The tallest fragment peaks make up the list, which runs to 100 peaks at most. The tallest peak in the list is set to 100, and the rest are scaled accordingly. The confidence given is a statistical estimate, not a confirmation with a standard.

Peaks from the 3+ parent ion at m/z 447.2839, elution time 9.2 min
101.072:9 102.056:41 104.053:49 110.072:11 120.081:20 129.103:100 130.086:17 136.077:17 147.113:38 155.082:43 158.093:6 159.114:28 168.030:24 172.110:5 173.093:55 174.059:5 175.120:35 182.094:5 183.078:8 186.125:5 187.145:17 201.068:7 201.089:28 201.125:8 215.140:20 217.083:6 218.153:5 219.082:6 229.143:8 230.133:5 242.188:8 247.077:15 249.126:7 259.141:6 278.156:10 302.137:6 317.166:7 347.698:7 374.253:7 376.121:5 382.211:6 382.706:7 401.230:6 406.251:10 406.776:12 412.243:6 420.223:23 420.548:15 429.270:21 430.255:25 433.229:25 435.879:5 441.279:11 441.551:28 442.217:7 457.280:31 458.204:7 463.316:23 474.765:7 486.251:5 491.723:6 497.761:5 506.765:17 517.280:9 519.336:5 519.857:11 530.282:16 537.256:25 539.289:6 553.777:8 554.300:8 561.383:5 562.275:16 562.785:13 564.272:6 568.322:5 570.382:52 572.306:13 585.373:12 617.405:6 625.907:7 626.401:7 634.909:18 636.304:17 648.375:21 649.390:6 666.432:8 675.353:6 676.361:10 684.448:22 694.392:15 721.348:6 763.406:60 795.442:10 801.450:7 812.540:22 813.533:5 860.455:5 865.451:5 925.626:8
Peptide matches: {"AETLIKVKPAAAK": "99%"}
Molecular formula: C61H110N16O17 | Cleavages seen: 10 of 12 | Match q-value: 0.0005 | Species: Acididesulfobacillus acetoxydans | Measured neutral mass: 1338.830 Da
Fragment ions: [(102.056, "E immonium"), (129.103, "y1-H2O"), (130.086, "y1-NH3"), (147.113, "y1"), (173.093, "a2"), (183.078, "b2-H2O"), (201.089, "b2"), (201.125, "y2-NH3"), (218.153, "y2"), (229.143, "y5++"), (302.137, "b3"), (406.776, "y8++"), (441.279, "p-H2O+++"), (457.280, "y5"), (463.316, "y9++"), (519.857, "y10++"), (561.383, "y11-H2O++"), (570.382, "y11++"), (585.373, "y6"), (625.907, "y12-H2O++"), (626.401, "y12-NH3++"), (634.909, "y12++"), (684.448, "y7"), (812.540, "y8"), (925.626, "y9")]

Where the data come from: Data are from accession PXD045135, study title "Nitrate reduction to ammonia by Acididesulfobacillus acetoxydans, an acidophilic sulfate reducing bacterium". Organism: Acididesulfobacillus acetoxydans. Recorded for this sample: strain: DSM 29876; material: cells; medium: anoxic basal medium with glycerol and yeast extract; time: mid-exponential phase; treatment: sulfate as electron acceptor (20 mM sulfate). The digesting enzyme was trypsin. Acquisition details: instrument Orbitrap Exploris 480, fragmentation HCD.